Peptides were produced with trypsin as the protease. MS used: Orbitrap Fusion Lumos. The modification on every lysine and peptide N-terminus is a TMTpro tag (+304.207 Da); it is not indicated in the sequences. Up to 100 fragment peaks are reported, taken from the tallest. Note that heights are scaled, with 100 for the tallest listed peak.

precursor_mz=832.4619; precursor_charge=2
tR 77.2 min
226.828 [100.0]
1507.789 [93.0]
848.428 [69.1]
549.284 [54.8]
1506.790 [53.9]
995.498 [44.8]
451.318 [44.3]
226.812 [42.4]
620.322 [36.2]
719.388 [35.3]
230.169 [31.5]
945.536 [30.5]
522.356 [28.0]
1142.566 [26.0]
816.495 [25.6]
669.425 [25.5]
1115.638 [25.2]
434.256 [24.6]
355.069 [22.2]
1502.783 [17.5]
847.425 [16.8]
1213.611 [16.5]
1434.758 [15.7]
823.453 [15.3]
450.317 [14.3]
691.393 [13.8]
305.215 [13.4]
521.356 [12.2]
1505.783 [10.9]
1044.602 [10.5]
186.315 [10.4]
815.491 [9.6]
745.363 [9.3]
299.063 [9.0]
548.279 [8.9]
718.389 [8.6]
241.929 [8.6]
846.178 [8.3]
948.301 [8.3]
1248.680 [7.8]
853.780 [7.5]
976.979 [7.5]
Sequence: EDAVEFFAK (confidence 0.99)
Monoisotopic mass: 1662.9114 Da
Mass error: -1.3 ppm
Share of listed intensity explained: 50%
Backbone bonds with an ion: 8 of 8
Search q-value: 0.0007
Neutral mass: 1662.909 Da
Fragment annotation: 848.428 (b5); 549.284 (b2); 995.498 (b6); 451.318 (y1); 620.322 (b3); 719.388 (b4); 945.536 (y5); 522.356 (y2); 1142.566 (b7); 816.495 (y4); 669.425 (y3); 1115.638 (y7); 434.256 (b1); 1213.611 (b8); 823.453 (precursor-H2O++); 691.393 (a4); 305.215 (tag ion); 1044.602 (y6)